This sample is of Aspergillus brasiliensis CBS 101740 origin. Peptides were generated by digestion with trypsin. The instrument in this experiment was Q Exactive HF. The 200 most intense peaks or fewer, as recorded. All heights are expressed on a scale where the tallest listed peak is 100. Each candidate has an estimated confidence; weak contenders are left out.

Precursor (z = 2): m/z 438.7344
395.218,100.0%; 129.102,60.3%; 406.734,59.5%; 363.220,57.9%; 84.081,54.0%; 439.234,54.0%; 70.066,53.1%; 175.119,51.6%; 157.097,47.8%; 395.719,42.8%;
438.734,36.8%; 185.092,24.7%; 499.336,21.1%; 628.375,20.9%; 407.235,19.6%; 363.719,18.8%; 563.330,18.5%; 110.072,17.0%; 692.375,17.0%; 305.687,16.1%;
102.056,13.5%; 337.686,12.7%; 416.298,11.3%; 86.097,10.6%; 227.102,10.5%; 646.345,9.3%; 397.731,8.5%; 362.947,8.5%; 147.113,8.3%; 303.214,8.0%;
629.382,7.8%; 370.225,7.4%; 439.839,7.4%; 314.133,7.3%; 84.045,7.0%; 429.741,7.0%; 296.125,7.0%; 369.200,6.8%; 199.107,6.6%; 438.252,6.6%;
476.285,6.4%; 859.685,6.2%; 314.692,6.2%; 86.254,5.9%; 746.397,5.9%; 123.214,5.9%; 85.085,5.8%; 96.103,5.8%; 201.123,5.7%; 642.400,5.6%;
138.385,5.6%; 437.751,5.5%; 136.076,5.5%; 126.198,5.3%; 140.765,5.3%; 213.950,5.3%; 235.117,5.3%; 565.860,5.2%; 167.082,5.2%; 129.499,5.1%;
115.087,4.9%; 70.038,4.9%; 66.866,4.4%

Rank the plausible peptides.
SPEM[Oxidation]LKR (firm)

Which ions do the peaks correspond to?
175.119	y1
303.214	y2
416.298	y3
563.330	y4
692.375	y5
395.218	y6++
185.092	b2
314.133	b3
499.336	y4-CH4SO
628.375	y5-CH4SO
337.686	y5-H2O++
363.220	y6-CH4SO++
167.082	b2-H2O
296.125	b3-H2O
157.097	a2
406.734	precursor-CH4SO++
438.734	precursor++
199.107	int PE-CO
227.102	int PE
70.066	imm P
84.045	imm E-H2O
84.081	imm K-NH3
86.097	imm L/I
102.056	imm E
85.085	imm K-NH3 13C
363.719	y6-CH4SO++ 13C
395.719	y6++ 13C
407.235	precursor-CH4SO++ 13C
629.382	y5-CH4SO 13C

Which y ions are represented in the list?
y1, y2, y3, y4, y5 and y6.